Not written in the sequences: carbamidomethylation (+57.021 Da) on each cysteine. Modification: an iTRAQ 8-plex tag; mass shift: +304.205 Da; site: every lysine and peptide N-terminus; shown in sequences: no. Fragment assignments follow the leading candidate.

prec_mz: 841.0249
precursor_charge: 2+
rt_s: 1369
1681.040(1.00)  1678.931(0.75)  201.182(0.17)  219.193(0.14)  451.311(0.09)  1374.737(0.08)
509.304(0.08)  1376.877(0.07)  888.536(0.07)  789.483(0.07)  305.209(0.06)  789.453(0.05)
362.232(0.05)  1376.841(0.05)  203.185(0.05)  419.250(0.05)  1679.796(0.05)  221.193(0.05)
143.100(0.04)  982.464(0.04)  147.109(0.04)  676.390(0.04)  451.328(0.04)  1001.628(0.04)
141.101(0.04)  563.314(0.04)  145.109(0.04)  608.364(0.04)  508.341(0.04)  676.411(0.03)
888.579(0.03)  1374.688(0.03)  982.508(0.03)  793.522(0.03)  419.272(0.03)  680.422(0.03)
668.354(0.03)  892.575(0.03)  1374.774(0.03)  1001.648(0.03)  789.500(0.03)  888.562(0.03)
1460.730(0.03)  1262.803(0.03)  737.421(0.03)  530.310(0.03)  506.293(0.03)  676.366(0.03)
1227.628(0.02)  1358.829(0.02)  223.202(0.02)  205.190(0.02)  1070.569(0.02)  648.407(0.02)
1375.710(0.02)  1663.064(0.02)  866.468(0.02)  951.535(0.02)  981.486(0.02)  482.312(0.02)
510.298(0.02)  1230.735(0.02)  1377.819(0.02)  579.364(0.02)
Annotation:
- 451.311: y1
- 508.341: y2
- 680.422: y4
- 793.522: y5
- 892.575: y6
- 1262.803: y10
- 419.250: b1
- 506.293: b2
- 563.314: b3
- 676.390: b4
- 789.483: b5
- 888.536: b6
- 1001.628: b7
- 1230.735: b10
- 1681.040: p
Call: NSGLLVLTAGK
Estimated probability: 0.90
Modified residues: only the fixed ones
Molecular formula: C61[13C]14H133N19[15N]2O21
Error: -2.5 ppm
Share of listed intensity explained: 38%
Bonds covered: 9 of 10
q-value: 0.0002

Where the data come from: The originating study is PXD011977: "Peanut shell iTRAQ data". This one is from Arachis hypogaea. Sample conditions: run type: fraction series; material: shell; extract: high-pH reversed-phase peptide fraction; itraq channels: mixed treatment conditions. Digestion of the proteins employed trypsin. Data were collected on TripleTOF 5600.